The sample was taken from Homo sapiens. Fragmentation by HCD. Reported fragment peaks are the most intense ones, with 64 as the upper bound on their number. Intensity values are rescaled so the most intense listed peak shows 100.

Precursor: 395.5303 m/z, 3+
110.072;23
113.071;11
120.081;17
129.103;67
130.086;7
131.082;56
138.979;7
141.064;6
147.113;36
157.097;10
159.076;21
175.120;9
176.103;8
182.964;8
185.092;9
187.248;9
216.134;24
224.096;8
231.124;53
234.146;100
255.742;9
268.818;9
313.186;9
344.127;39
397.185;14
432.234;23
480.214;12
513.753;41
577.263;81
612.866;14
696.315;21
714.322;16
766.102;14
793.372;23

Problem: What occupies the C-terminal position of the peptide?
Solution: K, lysine.

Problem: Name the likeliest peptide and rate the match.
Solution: ASPSKHPMDSK (confidence 99%)

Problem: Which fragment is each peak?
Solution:
147.11 y1
234.15 y2
480.21 y4
577.26 y5
714.32 y6
513.75 y9²⁺
159.08 b2
129.10 y1-H2O
130.09 y1-NH3
216.13 y2-H2O
696.32 y6-H2O
141.06 b2-H2O
131.08 a2
157.10 int(SP-CO)
185.09 int(SP)
313.19 int(PSK)
344.13 int(PMD)
110.07 H immonium

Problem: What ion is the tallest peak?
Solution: The annotation at m/z 234.146 is y2, which stands for the last 2 residues (SK), charge 1+.

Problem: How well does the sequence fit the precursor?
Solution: The error is +3.0 ppm, given a calculated m/z of 395.5291.

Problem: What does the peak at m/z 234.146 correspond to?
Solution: The peak at m/z 234.146 comes from y2, that is, the last 2 residues (SK), charge 1+.